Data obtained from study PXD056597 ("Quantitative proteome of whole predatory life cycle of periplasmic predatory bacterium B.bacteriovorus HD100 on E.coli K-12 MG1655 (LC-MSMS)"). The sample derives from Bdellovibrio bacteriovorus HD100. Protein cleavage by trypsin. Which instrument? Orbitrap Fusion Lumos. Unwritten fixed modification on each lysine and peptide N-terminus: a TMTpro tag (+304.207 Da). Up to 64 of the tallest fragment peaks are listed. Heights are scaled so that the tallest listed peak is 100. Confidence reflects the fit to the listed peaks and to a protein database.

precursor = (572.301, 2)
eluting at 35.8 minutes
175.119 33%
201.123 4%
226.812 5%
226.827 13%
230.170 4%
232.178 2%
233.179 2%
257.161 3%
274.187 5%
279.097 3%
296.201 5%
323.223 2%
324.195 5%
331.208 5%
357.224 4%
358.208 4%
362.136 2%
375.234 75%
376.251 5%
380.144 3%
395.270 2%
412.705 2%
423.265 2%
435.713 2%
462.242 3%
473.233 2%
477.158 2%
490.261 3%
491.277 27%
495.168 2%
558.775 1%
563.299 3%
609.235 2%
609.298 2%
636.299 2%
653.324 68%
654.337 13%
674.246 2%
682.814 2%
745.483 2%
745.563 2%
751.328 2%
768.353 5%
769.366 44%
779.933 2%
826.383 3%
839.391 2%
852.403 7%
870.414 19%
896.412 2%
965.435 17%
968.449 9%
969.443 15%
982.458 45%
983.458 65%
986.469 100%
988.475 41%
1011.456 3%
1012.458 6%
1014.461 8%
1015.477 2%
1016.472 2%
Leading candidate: ADYDTVR, 99%
Modifications: only the fixed ones; Formula: C43[13C]7H79N11[15N]2O17; Theoretical neutral mass: 1142.5892 Da; Bonds covered: 6 of 6; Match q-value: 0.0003; Protein's organism: Bdellovibrio bacteriovorus; Measured neutral mass: 1142.587 Da; Residues whose order the peaks leave open: none
Peak assignments: {"175.12": "y(1)", "201.12": "int(TV)", "257.16": "y(2)-NH3", "274.19": "y(2)", "279.10": "int(DY)", "357.22": "y(3)-H2O", "358.21": "y(3)-NH3", "362.14": "int(YDT-H2O)", "375.23": "y(3)", "376.25": "b(1)", "380.14": "int(YDT)", "473.23": "y(4)-NH3", "490.26": "y(4)", "491.28": "b(2)", "495.17": "int(DYDT)", "563.30": "parent-H2O^2", "636.30": "y(5)-NH3", "653.32": "y(5)", "654.34": "b(3)", "751.33": "y(6)-NH3", "768.35": "y(6)", "769.37": "b(4)", "852.40": "b(5)-H2O", "870.41": "b(5)"}